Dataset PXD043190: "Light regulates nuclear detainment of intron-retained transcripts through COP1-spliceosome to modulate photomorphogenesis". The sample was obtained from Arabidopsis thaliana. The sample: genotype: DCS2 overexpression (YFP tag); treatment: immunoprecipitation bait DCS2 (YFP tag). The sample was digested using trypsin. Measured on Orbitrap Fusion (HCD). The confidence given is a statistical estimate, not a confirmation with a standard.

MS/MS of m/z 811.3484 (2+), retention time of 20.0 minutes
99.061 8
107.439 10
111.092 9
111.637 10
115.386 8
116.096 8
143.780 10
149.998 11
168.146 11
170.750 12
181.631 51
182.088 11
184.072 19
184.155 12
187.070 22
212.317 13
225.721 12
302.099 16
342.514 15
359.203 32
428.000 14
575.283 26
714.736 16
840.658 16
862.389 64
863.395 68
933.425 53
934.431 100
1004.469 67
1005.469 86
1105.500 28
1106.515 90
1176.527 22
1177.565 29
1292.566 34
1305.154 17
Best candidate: GSGEDATAAGTESEPSR [highly likely, 90%]
Formula: C62H100N20O31; Monoisotopic mass: 1620.6863 Da; Mass error: -2.5 ppm; Explained intensity: 38%; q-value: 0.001; Protein match: Thioredoxin H2 (TRX2, Q38879); Protein positions: 10-26; Protein's organism: Arabidopsis thaliana; Measured neutral mass: 1620.682 Da; Termini: one end was not made by the enzyme
Fragment ions: 863.395 -> y8 iso1, 1004.469 -> y10, 862.389 -> y8, 933.425 -> y9, 359.203 -> y3, 1105.500 -> y11, 575.283 -> y5, 1176.527 -> y12, 184.072 -> b3-H2O, 302.099 -> GED internal